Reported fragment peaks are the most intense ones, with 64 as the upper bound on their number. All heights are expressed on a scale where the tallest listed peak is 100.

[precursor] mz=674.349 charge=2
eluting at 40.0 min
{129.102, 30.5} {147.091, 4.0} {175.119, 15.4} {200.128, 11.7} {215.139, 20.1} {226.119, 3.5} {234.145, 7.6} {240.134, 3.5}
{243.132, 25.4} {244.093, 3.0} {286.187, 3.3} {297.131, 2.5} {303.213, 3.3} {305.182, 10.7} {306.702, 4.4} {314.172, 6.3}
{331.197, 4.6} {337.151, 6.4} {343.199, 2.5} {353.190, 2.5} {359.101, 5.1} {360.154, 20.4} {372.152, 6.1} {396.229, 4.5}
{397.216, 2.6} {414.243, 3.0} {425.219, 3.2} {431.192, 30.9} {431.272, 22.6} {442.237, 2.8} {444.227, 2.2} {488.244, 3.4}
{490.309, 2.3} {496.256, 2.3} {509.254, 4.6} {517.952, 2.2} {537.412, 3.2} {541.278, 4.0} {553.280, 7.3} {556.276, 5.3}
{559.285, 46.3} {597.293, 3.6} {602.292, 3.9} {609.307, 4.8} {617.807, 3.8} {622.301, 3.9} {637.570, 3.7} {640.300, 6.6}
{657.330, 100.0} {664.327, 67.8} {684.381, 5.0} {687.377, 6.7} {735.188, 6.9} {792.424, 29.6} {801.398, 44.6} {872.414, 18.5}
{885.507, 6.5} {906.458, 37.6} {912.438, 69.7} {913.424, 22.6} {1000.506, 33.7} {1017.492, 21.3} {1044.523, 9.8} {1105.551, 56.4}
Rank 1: IEAQNKPFDAKS (0.99)
Mods: none; Monoisotopic mass: 1346.6830 Da; Share of listed intensity explained: 44%; Order not fixed by the main ion series: P7-D9, K11-S12
Annotated peaks: 215.14 = a2 | 234.15 = y2 | 243.13 = b2 | 305.18 = y3 | 314.17 = b3 | 360.15 = int(PFD) | 431.19 = int(PFDA) | 442.24 = b4 | 509.25 = y9-NH3²⁺ | 553.28 = y10²⁺ | 556.28 = b5 | 559.29 = int(PFDAK) | 617.81 = y11²⁺ | 664.33 = y6 | 684.38 = b6 | 792.42 = y7 | 906.46 = y8 | 1017.49 = y9-NH3 | 1105.55 = y10

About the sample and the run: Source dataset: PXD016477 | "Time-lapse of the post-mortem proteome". Species of origin: Mus musculus. Recorded for this sample: strain: CBB6F1; material: mandible (dentary); genotype: wild type; treatment: post-mortem at 21 °C; time: 24 h post-mortem. Digestion protease: trypsin. The data come from Q Exactive.